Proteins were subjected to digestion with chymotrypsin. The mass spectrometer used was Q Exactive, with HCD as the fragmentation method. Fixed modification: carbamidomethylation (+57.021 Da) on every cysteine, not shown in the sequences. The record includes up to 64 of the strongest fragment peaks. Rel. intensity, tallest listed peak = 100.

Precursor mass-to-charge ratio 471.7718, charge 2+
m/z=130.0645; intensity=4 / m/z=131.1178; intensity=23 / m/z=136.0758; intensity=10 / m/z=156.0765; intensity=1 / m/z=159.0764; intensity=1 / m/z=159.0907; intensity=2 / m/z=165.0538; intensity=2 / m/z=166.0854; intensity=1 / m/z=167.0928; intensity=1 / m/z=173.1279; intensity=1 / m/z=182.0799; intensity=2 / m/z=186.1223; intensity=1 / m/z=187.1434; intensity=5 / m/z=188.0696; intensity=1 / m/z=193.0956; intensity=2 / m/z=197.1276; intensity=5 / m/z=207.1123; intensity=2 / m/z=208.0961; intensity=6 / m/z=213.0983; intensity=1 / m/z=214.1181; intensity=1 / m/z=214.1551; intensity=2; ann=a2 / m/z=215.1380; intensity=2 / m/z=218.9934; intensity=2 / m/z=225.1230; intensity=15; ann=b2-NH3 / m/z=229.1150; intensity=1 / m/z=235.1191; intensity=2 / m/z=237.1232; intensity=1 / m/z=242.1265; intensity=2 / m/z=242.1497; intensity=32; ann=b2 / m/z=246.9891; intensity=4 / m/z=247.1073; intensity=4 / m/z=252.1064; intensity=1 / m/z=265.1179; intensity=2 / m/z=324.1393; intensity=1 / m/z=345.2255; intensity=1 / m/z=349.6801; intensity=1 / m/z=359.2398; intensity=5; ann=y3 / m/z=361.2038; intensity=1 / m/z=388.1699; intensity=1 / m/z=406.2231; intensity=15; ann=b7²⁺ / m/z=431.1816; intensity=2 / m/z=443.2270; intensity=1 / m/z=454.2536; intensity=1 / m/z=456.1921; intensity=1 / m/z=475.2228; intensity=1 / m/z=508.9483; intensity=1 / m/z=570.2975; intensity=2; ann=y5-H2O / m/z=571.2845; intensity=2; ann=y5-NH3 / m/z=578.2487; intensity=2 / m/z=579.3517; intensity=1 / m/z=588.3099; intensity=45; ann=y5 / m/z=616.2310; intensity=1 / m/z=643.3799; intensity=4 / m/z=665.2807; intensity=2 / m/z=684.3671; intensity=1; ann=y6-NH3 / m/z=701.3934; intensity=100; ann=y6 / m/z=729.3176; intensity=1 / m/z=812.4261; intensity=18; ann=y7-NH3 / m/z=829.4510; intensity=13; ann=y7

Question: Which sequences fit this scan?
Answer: LQIDNARL
Confidence: 0.98

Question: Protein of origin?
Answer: Keratin, type I cytoskeletal 24 (Krt24, A1L317), residues 217 to 224; the same sequence is also encoded elsewhere (other genes: 16).

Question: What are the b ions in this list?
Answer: b2 and b7.

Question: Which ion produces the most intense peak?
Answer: m/z 701.3934: y6, the last 6 residues (IDNARL), charge 1+.

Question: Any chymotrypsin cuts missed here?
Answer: 1, namely after L1.